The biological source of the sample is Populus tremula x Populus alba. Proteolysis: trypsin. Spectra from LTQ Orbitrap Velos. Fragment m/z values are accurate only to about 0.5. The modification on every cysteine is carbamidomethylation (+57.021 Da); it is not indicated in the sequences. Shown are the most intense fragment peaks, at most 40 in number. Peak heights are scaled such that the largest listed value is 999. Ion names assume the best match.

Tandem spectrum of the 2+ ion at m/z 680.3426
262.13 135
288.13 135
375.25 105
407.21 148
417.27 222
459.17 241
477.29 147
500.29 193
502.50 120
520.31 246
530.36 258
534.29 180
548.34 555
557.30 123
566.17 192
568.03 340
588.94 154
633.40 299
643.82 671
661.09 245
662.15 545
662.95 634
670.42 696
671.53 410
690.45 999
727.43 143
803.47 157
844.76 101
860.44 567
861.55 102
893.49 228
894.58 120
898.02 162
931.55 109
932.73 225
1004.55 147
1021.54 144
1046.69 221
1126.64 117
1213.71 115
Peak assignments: 633.40 (y6); 690.45 (y7 +G); 803.47 (y8 +L); 860.44 (y9 +G); 931.55 (y10 +A); 1046.69 (y11 +D); 500.29 (b5); 557.30 (b6 +G); 670.42 (b7 +L); 727.43 (b8 +G); 1126.64 (b12); 1213.71 (b13 +S); 861.55 (y9 13C)
Proposed peptide: ALEDAGLGGDNLSK (0.99)
Elemental formula: C56H94N16O23
Monoisotopic mass: 1358.6678 Da
Bond coverage: 8 of 13
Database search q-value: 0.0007